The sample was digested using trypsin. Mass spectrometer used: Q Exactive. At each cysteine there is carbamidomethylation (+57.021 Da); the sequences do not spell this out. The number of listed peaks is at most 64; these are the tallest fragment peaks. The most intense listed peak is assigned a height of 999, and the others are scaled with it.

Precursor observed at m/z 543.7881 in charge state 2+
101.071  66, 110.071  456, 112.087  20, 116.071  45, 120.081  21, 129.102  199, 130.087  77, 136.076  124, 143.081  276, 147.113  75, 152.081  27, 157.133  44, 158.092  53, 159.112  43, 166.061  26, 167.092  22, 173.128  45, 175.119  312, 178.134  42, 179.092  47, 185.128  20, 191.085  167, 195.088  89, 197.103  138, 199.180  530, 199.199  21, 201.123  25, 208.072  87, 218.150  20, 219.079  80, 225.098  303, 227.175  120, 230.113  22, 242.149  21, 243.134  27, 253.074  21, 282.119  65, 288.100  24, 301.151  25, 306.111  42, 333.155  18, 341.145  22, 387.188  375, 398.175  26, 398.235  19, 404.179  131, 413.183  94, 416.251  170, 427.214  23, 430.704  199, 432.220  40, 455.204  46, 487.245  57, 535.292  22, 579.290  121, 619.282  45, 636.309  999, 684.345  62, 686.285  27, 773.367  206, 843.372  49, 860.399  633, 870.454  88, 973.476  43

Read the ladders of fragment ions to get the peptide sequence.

Precursor at m/z 543.7881 and 2+, hence neutral mass 1085.562 Da.

y ions in order from the C-terminus, measured from water plus a proton (19.018):
y1 175.119: +156.101 = R
y3 432.220: +257.101 = a gap that could be A + W, or C(+57.02) + P, or E + Q
y4 579.290: +147.070 = F
y5 636.309: +57.019 = G
y6 773.367: +137.058 = H
y7 860.399: +87.032 = S
y8 973.476: +113.077 = L/I
The gap from the last y ion to the whole peptide (MH+) is 113.09, which corresponds to L/I

From these steps alone: LLSHGF[gap 257.101]R. Any L could be I.

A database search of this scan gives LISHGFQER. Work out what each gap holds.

QE weighs 257.101, for the gap of 257.101.
Its calculated mass is 1085.562 Da, and the precursor gives 1085.562.

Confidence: firm
Annotated peaks: 636.309 = y5, 860.399 = y7, 199.180 = a2, 110.071 = immonium H, 387.188 = y6++, 175.119 = y1, 225.098 = internal-SH, 773.367 = y6, 430.704 = y7++, 197.103 = internal-SH-CO, 579.290 = y4, 227.175 = b2, 195.088 = internal-HG, 101.071 = immonium Q, 282.119 = internal-SHG, 487.245 = y8++, 158.092 = y1-NH3, 843.372 = y7-NH3, 619.282 = y5-NH3, 173.128 = internal-IS-CO, 973.476 = y8, 432.220 = y3, 201.123 = internal-IS, 167.092 = internal-HG-CO, 120.081 = immonium F, 112.087 = immonium R-NH3, 333.155 = internal-GFQ